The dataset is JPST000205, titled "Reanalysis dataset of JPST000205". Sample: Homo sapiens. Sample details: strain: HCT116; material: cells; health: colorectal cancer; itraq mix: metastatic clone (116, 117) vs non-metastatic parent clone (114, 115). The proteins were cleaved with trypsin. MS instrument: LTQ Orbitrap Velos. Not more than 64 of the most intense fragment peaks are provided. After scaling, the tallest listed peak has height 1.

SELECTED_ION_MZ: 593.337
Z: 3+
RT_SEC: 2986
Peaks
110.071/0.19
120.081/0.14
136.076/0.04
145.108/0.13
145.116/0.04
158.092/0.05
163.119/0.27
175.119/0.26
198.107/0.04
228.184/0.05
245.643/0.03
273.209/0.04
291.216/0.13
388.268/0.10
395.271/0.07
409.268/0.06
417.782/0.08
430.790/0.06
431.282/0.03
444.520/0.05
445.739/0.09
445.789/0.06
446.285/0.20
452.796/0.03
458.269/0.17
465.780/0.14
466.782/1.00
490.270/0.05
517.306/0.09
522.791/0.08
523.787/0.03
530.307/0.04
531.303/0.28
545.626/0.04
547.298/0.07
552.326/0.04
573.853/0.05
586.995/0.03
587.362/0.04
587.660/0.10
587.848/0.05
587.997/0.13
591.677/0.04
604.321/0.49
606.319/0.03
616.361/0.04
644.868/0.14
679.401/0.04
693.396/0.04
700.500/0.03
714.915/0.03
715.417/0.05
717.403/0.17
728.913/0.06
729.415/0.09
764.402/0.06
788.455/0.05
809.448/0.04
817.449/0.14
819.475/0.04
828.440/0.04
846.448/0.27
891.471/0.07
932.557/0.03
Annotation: 120.08: imm F; 145.11: intact tag; 158.09: y(1)-NH3; 175.12: y(1); 245.64: y(4)(2+); 409.27: b(4)(2+); 458.27: b(5)-NH3(2+); 466.78: b(5)(2+); 522.79: b(6)-NH3(2+); 531.30: b(6)(2+); 547.30: y(5); 587.66: parent-NH3(3+); 587.85: b(7)(2+); 588.00: parent-NH3(3+) M+1; 604.32: y(6); 616.36: b(8)(2+); 644.87: b(9)(2+); 693.40: b(10)(2+); 717.40: y(7); 728.91: b(11)(2+); 729.42: b(11)(2+) M+1; 828.44: y(8)-H2O; 846.45: y(8); 932.56: b(5)
Peptide call: (itraq4)-RK(itraq4)PFDEIGGPAFR
Estimated confidence: 99%
Lower-ranked matches: none
PTMs: an iTRAQ 4-plex tag on the N-terminus and an iTRAQ 4-plex tag on K2
Calculated monoisotopic mass: 1776.9879 Da
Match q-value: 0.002
From protein: Mitogen-activated protein kinase kinase kinase 7 (MAP3K7, O43318)
Residues: 226-238
Observed mass: 1776.989 Da
Stretches of unproven order: R1-F4